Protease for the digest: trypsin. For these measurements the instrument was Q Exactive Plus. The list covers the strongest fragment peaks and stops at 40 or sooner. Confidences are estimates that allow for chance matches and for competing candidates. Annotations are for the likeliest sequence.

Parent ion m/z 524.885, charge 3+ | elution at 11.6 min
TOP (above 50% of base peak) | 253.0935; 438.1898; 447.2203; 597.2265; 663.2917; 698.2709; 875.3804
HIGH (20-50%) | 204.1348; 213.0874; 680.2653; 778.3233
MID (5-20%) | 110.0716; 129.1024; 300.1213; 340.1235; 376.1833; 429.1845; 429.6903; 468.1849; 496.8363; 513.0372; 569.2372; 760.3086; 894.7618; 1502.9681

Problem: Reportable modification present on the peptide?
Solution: Negative.

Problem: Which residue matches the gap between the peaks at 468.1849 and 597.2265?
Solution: Measured gap 129.0416 versus residue mass 129.0426: a match to glutamate (E).

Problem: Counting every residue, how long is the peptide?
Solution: 16 residues long.

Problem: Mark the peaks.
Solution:
204.1348,y2
376.1833,y4
447.2203,y5
663.2917,y7
778.3233,y8
875.3804,y9
438.1898,y9++
253.0935,b2
340.1235,b3
468.1849,b5
597.2265,b6
698.2709,b7
129.1024,y1-H2O
760.3086,y8-H2O
429.1845,y9-H2O++
680.2653,b7-H2O
213.0874,PD internal
300.1213,PDS internal
110.0716,immonium H
429.6903,y9-H2O++ iso1

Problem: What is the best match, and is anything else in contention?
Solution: DHSAGETPDSEAGDGK, probability 0.99

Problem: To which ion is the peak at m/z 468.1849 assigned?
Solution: Identity of m/z 468.1849: b5 - the first 5 residues (DHSAG), charge 1+.

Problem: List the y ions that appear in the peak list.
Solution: y2, y4, y5, y7, y8 and y9.

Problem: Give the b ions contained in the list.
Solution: b2, b3, b5, b6 and b7.

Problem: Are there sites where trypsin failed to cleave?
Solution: None.